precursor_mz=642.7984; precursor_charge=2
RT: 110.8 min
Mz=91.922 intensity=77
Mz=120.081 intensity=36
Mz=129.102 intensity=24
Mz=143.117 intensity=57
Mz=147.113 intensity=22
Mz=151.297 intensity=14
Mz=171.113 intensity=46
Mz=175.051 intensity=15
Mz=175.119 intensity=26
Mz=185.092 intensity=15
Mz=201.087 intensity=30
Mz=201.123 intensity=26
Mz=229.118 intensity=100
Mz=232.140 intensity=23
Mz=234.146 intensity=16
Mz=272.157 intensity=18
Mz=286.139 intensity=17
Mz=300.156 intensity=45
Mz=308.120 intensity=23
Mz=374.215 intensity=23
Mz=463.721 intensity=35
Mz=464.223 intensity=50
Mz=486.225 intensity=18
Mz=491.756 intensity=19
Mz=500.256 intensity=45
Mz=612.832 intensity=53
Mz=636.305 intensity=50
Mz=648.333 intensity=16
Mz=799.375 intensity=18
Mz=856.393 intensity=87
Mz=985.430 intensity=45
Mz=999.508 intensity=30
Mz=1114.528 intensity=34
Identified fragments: y1 +R at 175.119; y2 +G at 232.140; y4 +AA at 374.215; y6 +FD at 636.305; y7 +Y at 799.375; y8 +G at 856.393; y9 +E at 985.430; b2 +(fo)-SL at 229.118; b3 +A at 300.156; b5 +EG at 486.225; a2 at 201.123; a3 at 272.157; int. AE at 201.087; imm F at 120.081
First choice: (fo)-SLAEGYFDAAGR, probability 0.75; S(fo)LAEGYFDAAGR, probability 0.10; other, probability 0.15
Positional isomers that this scan does not fully resolve.
Protein's organism: Homo sapiens

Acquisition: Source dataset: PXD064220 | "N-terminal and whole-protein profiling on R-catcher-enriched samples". Organism: Homo sapiens. The sample: material: cell line lysate, R-catcher-enriched proteins; treatment: R-catcher pull-down (N-terminal arginylation binder); extract: whole-protein tryptic digest, high-pH RPLC fractionated; fraction: high-pH fraction 10. For digestion, trypsin was used. MS/MS on Q Exactive, fragmentation by HCD.